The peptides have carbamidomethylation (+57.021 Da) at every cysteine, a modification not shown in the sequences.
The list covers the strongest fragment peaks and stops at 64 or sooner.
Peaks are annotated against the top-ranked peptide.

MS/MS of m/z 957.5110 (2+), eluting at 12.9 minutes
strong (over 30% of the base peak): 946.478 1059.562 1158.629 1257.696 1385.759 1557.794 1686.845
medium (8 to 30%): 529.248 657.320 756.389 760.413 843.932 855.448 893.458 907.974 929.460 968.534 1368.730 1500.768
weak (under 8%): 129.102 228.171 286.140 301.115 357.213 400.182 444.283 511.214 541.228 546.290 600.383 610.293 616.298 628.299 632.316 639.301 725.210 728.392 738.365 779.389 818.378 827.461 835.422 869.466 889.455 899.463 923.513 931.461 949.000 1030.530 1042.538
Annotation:
mz,ion
444.283,y4
600.383,y5
760.413,y6
889.455,y7
946.478,y8
1059.562,y9
1158.629,y10
1257.696,y11
1385.759,y12
1500.768,y13
1557.794,y14
1686.845,y15
843.932,y15++
907.974,y16++
228.171,b2
357.213,b3
657.320,b6
756.389,b7
855.448,b8
968.534,b9
129.102,y1-H2O
1042.538,y9-NH3
1368.730,y12-NH3
835.422,y15-NH3++
899.463,y16-NH3++
728.392,a7
827.461,a8
949.000,p-NH3++
301.115,internal GDQ
400.182,internal GDQV
Interpretation: VKEGDQVVIGECRPLSK 0.99
Mods: only the fixed ones
Matched intensity: 90%
Bond coverage: 13 of 16
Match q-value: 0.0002
Source protein: Small ribosomal subunit protein uS17 N-terminal domain-containing protein (PPAR00522_LOCUS7061, A0A7S0UW42)
Position in protein: 117-133
Stretches of unproven order: P14-K17

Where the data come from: This sample is of Polytomella sp. SAG 198.80 origin. Conditions of this sample: strain: SAG 198.80; material: cells; medium: HBP medium with butyrate (1 gC/L); time: exponential growth phase. The peptides come from proteins digested with trypsin. The instrument in this experiment was Q Exactive HF.